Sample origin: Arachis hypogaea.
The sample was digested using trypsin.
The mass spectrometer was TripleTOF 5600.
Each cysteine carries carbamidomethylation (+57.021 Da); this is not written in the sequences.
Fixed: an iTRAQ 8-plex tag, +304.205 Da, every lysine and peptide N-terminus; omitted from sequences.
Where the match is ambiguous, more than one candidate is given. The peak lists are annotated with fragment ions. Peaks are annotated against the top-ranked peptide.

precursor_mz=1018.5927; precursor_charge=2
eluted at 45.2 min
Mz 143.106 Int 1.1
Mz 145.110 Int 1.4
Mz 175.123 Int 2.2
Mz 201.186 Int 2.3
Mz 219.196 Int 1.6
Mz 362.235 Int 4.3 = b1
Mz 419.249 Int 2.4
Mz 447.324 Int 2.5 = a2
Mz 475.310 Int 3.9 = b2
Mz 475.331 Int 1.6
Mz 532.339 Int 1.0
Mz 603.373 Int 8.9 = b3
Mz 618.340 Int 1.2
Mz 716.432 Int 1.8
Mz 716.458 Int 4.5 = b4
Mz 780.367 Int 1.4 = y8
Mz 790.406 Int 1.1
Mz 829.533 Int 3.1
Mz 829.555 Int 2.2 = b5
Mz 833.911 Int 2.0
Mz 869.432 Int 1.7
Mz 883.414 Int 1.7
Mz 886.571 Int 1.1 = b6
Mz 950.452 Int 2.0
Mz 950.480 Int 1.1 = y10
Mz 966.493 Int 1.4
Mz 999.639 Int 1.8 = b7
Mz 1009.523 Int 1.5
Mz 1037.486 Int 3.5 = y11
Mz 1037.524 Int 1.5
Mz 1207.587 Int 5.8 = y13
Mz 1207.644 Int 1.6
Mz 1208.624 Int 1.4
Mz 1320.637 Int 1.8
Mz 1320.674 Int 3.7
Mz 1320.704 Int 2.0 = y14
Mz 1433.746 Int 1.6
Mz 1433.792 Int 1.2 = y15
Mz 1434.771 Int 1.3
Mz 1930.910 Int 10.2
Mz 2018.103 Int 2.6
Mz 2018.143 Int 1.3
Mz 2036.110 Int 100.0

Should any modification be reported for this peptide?
No reportable modification.

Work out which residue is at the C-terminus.
Arginine, R.

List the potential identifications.
GLQILGLSGLGSGAGFER (99%)

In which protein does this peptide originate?
AB hydrolase-1 domain-containing protein (Ahy_B04g072242, A0A444ZMU5), residues 157 to 174.